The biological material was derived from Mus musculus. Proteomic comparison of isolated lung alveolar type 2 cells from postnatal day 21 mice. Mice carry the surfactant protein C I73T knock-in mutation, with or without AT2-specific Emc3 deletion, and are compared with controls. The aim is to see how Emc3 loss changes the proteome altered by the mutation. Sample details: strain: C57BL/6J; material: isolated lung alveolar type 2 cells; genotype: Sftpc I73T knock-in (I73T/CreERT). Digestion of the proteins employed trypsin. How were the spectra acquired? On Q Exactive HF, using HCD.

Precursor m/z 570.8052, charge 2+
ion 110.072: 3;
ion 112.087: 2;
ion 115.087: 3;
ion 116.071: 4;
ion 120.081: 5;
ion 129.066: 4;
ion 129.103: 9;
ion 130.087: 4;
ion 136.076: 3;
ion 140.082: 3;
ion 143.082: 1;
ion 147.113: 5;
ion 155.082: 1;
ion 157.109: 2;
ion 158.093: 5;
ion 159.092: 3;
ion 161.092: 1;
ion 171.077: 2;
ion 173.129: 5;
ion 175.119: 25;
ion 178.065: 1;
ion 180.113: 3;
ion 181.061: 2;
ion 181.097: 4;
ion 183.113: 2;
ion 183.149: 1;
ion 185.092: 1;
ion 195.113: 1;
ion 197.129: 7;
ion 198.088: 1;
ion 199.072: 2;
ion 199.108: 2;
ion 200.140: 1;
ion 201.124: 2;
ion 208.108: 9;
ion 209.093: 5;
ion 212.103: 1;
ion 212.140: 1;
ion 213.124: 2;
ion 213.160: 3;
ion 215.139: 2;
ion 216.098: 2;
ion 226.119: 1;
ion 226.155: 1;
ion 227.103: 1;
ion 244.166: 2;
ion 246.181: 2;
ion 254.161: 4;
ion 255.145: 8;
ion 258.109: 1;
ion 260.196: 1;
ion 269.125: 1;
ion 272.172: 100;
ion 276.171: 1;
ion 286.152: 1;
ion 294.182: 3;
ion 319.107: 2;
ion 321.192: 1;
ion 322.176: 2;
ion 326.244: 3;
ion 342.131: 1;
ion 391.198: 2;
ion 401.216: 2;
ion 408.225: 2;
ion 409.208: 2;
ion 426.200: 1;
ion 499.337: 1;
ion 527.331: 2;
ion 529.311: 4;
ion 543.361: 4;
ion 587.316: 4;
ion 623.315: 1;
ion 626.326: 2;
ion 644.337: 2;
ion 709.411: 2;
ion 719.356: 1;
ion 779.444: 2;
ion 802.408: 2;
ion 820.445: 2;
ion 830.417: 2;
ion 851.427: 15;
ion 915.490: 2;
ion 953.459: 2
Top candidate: QPLSQSIDPR
ID confidence: confident, 99%
Other possibilities: -
Modifications: none | Chemical formula: C48H81N15O17 | Calculated monoisotopic mass: 1139.5935 Da | Mass error: +2.1 ppm | Share of listed intensity explained: 60% | Bond coverage: 5 of 9 | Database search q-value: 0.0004 | From protein: Nuclear protein MDM1 (Mdm1, Q9D067) | Species: Mus musculus | Neutral mass: 1139.596 Da
Peak labels: [(112.087, "R-NH3 immonium"), (157.109, "y1-H2O"), (158.093, "y1-NH3"), (173.129, "internal LS-CO"), (175.119, "y1"), (183.113, "internal LS-H2O"), (198.088, "internal SQ-H2O"), (201.124, "internal LS"), (208.108, "b2-H2O"), (209.093, "b2-NH3"), (216.098, "internal SQ"), (226.119, "b2"), (254.161, "y2-H2O"), (255.145, "y2-NH3"), (272.172, "y2"), (321.192, "b3-H2O"), (322.176, "b3-NH3"), (408.225, "b4-H2O"), (409.208, "b4-NH3"), (587.316, "y5"), (623.315, "b6-H2O"), (802.408, "y7"), (851.427, "b8-H2O"), (915.490, "y8")]